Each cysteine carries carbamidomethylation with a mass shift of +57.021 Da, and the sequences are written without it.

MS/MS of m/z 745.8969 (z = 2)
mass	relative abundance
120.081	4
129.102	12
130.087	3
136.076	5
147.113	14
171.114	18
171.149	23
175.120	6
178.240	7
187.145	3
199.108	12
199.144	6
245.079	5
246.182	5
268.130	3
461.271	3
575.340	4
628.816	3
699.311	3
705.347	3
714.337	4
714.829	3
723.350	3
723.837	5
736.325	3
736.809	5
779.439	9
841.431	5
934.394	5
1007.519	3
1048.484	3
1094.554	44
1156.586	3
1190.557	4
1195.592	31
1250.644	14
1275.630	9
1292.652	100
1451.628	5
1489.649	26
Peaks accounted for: 147.113 y1 +K, 246.182 y2 +V, 575.340 y5 +SEI, 1007.519 y9, 1094.554 y10 +S, 1195.592 y11 +T, 1292.652 y12 +P, 199.144 b2 +VV, 129.102 y1-H2O, 130.087 y1-NH3, 1275.630 y12-NH3, 171.149 a2, 171.114 int(PT-CO), 199.108 int(PT), 120.081 imm F
Putative IDs:
  VVPTSNNGFSEIVK [99%]
Modified residues: none | Molecular formula: C66H107N17O22 | Precursor mass error: +1.1 ppm | Intensity explained: 67% | Backbone bonds with an ion: 7 of 13 | Residues whose order the peaks leave open: N6-F9, S10-I12

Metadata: Organisms in this study: Spodoptera frugiperda and Trichoplusia ni. Protease for the digest: trypsin. The peak lists were processed by MaxQuant, which moves fragments of known charge to their 1+ m/z.